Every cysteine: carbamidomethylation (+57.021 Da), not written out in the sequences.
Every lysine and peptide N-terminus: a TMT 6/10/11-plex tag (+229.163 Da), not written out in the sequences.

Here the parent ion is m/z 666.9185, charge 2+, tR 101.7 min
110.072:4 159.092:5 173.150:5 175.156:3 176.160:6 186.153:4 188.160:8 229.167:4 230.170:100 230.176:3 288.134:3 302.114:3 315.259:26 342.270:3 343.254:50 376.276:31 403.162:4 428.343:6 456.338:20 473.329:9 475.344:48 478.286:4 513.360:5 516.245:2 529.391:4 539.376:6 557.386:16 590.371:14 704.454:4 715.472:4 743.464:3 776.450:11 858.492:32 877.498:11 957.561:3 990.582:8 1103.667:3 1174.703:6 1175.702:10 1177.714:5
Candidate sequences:
1. LLTWDVK (very high)
Modified residues: only the fixed ones
Formula: C58[13C]8H107N11[15N]2O15
Error: +0.4 ppm
Share of listed intensity explained: 83%
Bond coverage: 6 of 6
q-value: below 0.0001
Source protein: Haloacid dehalogenase-like hydrolase domain-containing protein 3 (HDHD3, Q9BSH5)
Protein positions: 9-15
Neutral mass: 1331.822 Da
Residues whose order the peaks leave open: none
Assigned peaks: y1 = 376.276, y2 = 475.344, y3 = 590.371, y4 = 776.450, y5 = 877.498, y6 = 990.582, b1 = 343.254, b2 = 456.338, b3 = 557.386, b4 = 743.464, b5 = 858.492, b6 = 957.561, b3-H2O = 539.376, a1 = 315.259, a2 = 428.343, a3 = 529.391, a4 = 715.472, internal TW = 288.134, internal WD = 302.114, internal TWD = 403.162, internal LTWD = 516.245, imm(W) = 159.092, whole tag = 230.170

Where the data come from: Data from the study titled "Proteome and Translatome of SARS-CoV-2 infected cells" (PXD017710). The material is from Homo sapiens. Conditions of this sample: run type: fraction series; material: cells; fraction: 7. Protein digestion was performed with trypsin. Recorded with HCD fragmentation (instrument: Q Exactive HF).